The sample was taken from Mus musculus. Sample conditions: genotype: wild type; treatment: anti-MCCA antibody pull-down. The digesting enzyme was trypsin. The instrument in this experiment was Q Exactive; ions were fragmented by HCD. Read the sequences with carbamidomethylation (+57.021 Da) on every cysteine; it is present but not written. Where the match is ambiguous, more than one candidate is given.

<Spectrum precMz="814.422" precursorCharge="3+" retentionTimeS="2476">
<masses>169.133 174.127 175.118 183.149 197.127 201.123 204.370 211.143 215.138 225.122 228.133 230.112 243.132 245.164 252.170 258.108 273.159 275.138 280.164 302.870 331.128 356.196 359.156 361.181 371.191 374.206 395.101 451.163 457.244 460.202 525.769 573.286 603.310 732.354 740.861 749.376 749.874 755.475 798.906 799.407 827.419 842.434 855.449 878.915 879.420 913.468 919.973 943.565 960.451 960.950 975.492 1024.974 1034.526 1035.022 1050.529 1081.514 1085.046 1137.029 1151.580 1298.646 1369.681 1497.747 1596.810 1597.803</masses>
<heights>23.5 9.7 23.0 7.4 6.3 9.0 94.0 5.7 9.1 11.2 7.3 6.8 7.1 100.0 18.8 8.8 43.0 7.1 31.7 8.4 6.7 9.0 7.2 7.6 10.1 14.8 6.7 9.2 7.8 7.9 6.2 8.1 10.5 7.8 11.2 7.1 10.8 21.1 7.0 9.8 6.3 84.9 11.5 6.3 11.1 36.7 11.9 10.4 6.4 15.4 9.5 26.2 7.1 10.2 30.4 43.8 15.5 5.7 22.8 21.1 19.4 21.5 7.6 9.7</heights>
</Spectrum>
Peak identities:
| m/z | ion |
|---|---|
| 175.118 | y(1) |
| 215.138 | int. EL-CO |
| 225.122 | int. EL-H2O |
| 228.133 | int. VQ |
| 230.112 | int. TQ |
| 243.132 | int. EL |
| 245.164 | a(2) |
| 258.108 | int. QE |
| 273.159 | b(2) |
| 356.196 | b(3)-H2O |
| 359.156 | int. TQE |
| 361.181 | y(3) |
| 371.191 | int. QEL |
| 374.206 | b(3) |
| 457.244 | y(9)²⁺ |
| 460.202 | int. TTQE |
| 525.769 | y(10)²⁺ |
| 603.310 | b(5) |
| 732.354 | b(6) |
| 740.861 | y(14)-NH3²⁺ |
| 749.376 | y(14)²⁺ |
| 749.874 | y(14)²⁺ iso1 |
| 798.906 | y(15)²⁺ |
| 799.407 | y(15)²⁺ iso1 |
| 827.419 | b(7)-H2O |
| 842.434 | y(8) |
| 855.449 | y(16)²⁺ |
| 913.468 | y(9) |
| 919.973 | b(17)²⁺ |
| 975.492 | y(18)-NH3²⁺ |
| 1034.526 | y(19)²⁺ |
| 1035.022 | y(19)²⁺ iso1 |
| 1050.529 | y(10) |
| 1085.046 | y(20)²⁺ |
| 1151.580 | y(11) |
| 1298.646 | y(12) |
| 1369.681 | y(13) |
| 1497.747 | y(14) |
| 1596.810 | y(15) |
| 1597.803 | y(15) iso1 |
Assignment: [Delta:H(2)C(2)]-VFTTQELVQAFTHAPAALEADR - medium